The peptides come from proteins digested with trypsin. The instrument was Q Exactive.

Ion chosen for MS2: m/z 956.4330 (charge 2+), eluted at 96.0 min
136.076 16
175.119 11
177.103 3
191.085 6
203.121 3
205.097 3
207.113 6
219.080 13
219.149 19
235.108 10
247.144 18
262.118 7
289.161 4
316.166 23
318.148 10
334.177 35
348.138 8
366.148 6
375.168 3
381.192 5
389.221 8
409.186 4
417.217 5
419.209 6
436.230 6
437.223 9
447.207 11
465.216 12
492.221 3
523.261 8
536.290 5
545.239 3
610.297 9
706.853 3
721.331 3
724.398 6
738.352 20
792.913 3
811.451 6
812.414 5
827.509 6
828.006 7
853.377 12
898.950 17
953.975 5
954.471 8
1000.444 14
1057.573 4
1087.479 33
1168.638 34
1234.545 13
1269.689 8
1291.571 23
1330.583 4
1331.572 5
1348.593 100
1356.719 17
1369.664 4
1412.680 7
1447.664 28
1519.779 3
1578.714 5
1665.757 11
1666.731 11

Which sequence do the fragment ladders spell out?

The neutral mass is 1910.851 Da for the 2+ precursor at m/z 956.4330.

Start at 19.018 (water plus a proton) and follow the y series from the C-terminus:
y1 175.119: +156.101 = R
y2 289.161: +114.042 = N
y3 436.230: +147.069 = F
y4 523.261: +87.031 = S
y5 610.297: +87.036 = S
y6 738.352: +128.055 = Q
y7 853.377: +115.025 = D
y8 1000.444: +147.067 = F
y9 1087.479: +87.035 = S
y10 1234.545: +147.066 = F
y11 1291.571: +57.026 = G
y12 1348.593: +57.022 = G
y13 1447.664: +99.071 = V
y14 1578.714: +131.050 = M
From the last y ion to the whole peptide (MH+): 333.14 = a mass that would fit F + W

Start at 1.007 (a proton) and follow the b series from the N-terminus:
b2 247.144: +246.137 = a mass that would fit F + V
b3 334.177: +87.033 = S
b4 465.216: +131.039 = M

The steps fix {246.137}SMVGGFSFDQSSFNR, where a mass stands for residues that they leave open.

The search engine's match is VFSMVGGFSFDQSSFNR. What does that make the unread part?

Gap 246.137 -> VF (246.137)
Whole peptide: calculated 1910.862 Da, measured 1910.851.

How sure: 99%
Peak labels: 175.119: y1, 177.103: GF-CO internal, 191.085: SM-CO internal, 205.097: GF internal, 207.113: FS-CO internal, 219.080: SM internal, 219.149: a2, 235.108: FS internal, 247.144: b2, 262.118: FN internal, 289.161: y2, 316.166: b3-H2O, 318.148: SMV internal, 334.177: b3, 348.138: FSM-H2O internal, 366.148: FSM internal, 375.168: SMVG internal, 419.209: y3-NH3, 436.230: y3, 437.223: a4, 447.207: b4-H2O, 465.216: b4, 492.221: y8-NH3 2+, 523.261: y4, 610.297: y5, 721.331: y6-NH3, 738.352: y6, 853.377: y7, 1000.444: y8, 1087.479: y9, 1234.545: y10, 1291.571: y11, 1330.583: y12-H2O, 1331.572: y12-NH3, 1348.593: y12, 1447.664: y13, 1578.714: y14